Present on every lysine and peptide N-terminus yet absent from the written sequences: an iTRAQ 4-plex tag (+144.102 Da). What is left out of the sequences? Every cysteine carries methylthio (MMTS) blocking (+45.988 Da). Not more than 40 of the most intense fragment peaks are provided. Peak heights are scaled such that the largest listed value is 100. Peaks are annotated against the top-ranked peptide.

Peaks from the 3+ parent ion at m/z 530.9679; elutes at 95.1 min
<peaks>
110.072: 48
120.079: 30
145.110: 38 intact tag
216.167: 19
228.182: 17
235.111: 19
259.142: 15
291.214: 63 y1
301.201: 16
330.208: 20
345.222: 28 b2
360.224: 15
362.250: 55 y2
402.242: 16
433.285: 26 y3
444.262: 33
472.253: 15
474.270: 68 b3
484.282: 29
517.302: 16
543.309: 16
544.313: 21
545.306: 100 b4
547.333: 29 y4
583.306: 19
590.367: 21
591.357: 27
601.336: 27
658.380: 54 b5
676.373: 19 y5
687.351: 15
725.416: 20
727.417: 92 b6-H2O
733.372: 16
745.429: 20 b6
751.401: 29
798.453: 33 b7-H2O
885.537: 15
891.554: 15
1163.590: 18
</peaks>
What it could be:
1. VTEAISAVENAAK	99%
Mods: only the fixed ones | Chemical formula: C63[13C]6H119N17[15N]2O23 | Matched intensity: 52% | Backbone bonds with an ion: 10 of 12 | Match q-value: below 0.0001 | Species: Acidithiobacillus ferrooxidans

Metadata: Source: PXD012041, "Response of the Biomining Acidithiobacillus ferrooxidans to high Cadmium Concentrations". The sample was prepared from Acidithiobacillus ferrooxidans ATCC 53993. Sample details: strain: ATCC 53993; material: cells; itraq mix: control (114), adapted to 100 mM CdSO4 (115), 60 min shock in 75 mM CdSO4 (116). Digestion of the proteins employed trypsin. Spectra were acquired on TripleTOF 5600.